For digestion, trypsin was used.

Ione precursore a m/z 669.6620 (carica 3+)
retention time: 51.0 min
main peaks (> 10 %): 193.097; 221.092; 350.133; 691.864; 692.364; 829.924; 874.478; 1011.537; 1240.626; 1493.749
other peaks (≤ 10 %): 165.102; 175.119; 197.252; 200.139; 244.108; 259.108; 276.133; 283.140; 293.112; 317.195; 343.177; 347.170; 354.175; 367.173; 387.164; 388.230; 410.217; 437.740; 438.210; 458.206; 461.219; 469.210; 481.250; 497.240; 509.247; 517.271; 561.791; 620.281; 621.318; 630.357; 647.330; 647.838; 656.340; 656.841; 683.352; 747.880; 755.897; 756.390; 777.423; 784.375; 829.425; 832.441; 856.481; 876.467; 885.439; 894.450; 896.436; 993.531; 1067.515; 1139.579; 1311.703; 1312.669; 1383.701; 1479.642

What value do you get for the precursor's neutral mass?
From (m/z − 1.00728) × 3 we get 2005.964 Da.

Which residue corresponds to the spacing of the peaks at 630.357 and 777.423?
The gap comes to 147.066. The residue that fits is phenylalanine (F), residue mass 147.068.

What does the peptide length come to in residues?
Residues: 18.

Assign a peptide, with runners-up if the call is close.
{"GYEFQAATQHPFLEAAAR": 0.99}

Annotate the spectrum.
175.119	y1
317.195	y3
388.230	y4
517.271	y5
630.357	y6
777.423	y7
874.478	y8
437.740	y8++
1011.537	y9
1139.579	y10
1240.626	y11
1311.703	y12
656.340	y12++
691.864	y13++
755.897	y14++
829.425	y15++
221.092	b2
350.133	b3
856.481	y8-H2O
993.531	y9-H2O
561.791	y10-NH3++
647.330	y12-H2O++
647.838	y12-NH3++
683.352	y13-NH3++
1493.749	y14-NH3
885.439	y16-NH3++
193.097	a2
276.133	int(FQ)
293.112	int(YE)
347.170	int(FQA)
367.173	int(TQH)
438.210	int(ATQH)

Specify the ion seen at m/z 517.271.
For m/z 517.271, the assignment is y5: the last 5 residues (EAAAR), charge 1+.

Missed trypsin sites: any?
No missed sites.

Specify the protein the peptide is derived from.
Thiaminase-2/PQQC domain-containing protein (SMACR_01058, A0A8S8ZRV8), residues 50 to 67.

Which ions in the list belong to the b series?
b2 and b3.